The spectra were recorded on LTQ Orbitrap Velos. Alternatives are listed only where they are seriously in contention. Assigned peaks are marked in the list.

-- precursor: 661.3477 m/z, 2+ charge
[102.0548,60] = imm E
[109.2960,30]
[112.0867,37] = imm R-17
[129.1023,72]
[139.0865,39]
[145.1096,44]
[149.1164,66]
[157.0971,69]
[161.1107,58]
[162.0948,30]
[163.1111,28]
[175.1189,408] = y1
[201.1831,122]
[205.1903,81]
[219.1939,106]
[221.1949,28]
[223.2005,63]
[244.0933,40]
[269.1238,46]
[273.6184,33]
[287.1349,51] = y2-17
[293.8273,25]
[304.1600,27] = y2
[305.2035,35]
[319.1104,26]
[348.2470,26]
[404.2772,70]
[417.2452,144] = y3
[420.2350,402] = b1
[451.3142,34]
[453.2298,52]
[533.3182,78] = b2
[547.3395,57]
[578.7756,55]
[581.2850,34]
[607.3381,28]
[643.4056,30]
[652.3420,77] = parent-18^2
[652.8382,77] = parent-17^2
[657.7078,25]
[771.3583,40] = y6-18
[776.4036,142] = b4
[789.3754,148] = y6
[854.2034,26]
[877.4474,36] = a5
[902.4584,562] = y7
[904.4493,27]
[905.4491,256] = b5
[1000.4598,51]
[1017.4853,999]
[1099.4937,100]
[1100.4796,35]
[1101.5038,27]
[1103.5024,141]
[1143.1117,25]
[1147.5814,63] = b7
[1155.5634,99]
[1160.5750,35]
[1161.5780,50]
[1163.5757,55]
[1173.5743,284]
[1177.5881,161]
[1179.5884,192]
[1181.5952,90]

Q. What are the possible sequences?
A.
- [+304.2054]-DIENELER, probability 0.99